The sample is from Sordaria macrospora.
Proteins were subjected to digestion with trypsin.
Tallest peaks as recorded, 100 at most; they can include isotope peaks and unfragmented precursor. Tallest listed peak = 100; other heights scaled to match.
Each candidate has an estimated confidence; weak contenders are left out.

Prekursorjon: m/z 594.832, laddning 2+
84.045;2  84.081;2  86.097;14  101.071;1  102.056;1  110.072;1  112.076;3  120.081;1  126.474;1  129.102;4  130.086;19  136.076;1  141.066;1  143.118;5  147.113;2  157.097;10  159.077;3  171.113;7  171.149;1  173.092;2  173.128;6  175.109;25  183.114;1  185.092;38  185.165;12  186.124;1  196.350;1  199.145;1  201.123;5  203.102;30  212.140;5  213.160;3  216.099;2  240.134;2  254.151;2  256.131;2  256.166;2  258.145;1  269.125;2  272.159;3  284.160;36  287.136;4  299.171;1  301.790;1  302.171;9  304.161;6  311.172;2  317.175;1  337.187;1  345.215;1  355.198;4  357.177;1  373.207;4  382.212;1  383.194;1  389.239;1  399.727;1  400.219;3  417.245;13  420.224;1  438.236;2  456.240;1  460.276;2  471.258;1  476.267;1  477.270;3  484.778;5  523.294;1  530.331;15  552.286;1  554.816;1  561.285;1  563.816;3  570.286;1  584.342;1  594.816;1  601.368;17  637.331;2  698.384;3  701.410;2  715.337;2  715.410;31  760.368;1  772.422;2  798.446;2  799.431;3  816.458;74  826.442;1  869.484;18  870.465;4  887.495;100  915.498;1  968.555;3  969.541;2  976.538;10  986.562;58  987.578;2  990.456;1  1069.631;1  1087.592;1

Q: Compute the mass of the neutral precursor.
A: Applying (m/z − 1.00728) × 2 yields 1187.649 Da.

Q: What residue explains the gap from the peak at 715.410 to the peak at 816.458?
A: The gap is 101.048, which matches threonine (T), residue mass 101.048.

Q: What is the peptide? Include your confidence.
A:
* TTVATNALLER - 99%

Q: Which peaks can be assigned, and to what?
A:
* 304.161 = y_2
* 417.245 = y_3
* 530.331 = y_4
* 601.368 = y_5
* 715.410 = y_6
* 816.458 = y_7
* 887.495 = y_8
* 986.562 = y_9
* 203.102 = b_2
* 302.171 = b_3
* 373.207 = b_4
* 772.422 = b_8
* 287.136 = y_2-NH3
* 400.219 = y_3-NH3
* 584.342 = y_5-NH3
* 698.384 = y_6-NH3
* 798.446 = y_7-H2O
* 799.431 = y_7-NH3
* 399.727 = y_7-H2O(2+)
* 869.484 = y_8-H2O
* 870.465 = y_8-NH3
* 968.555 = y_9-H2O
* 969.541 = y_9-NH3
* 484.778 = y_9-H2O(2+)
* 185.092 = b_2-H2O
* 284.160 = b_3-H2O
* 355.198 = b_4-H2O
* 570.286 = b_6-H2O
* 175.109 = a_2
* 345.215 = a_4
* 143.118 = internal VA-CO
* 171.113 = internal VA
* 173.092 = internal AT
* 173.128 = internal TV-CO
* 183.114 = internal TV-H2O
* 201.123 = internal TV
* 216.099 = internal TN
* 254.151 = internal TVA-H2O
* 272.159 = internal TVA
* 299.171 = internal NAL
* 84.045 = immonium E-H2O
* 86.097 = immonium L/I
* 102.056 = immonium E